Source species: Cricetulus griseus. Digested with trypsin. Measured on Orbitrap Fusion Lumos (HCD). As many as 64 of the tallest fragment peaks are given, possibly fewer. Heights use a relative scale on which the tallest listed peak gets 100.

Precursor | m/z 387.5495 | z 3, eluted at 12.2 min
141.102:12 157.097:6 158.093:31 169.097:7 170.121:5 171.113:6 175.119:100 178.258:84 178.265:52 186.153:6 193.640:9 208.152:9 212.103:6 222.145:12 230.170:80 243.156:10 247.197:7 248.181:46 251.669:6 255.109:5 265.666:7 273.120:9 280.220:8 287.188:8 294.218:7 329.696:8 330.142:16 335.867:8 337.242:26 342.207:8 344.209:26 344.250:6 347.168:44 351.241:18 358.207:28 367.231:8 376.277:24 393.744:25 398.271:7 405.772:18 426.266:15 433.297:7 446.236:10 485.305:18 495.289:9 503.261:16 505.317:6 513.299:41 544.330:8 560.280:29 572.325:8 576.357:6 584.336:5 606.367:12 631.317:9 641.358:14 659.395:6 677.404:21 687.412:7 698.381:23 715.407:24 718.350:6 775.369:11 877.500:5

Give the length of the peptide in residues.
10 amino acid residues.

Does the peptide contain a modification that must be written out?
Yes. Mods: a TMT 6/10/11-plex tag on the N-terminus.

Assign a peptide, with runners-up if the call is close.
  (+229.16)-RGSAGGVGDR (very strong)

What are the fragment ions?
ion	m/z
y1	175.119
cleaved tag	230.170
y3	347.168
b3-17	513.299
y1-17	158.093
y6	560.280
b6^2	358.207
b6	715.407
b6-17	698.381
y3-17	330.142
y5	503.261
b2-17	426.266
b5-17	641.358
y9	775.369
y4	446.236
y2-17	273.120
y7	631.317
b1^2	193.640
b5^2	329.696
b3^2	265.666
a6	687.412
y8	718.350
internal GV	157.097
b4-17	584.336

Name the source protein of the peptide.
Protein TMED8 isoform X2 (Tmed8, A0A8C2LQH8), residues 19 to 28.

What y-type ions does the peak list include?
y1, y3, y4, y5, y6, y7, y8 and y9.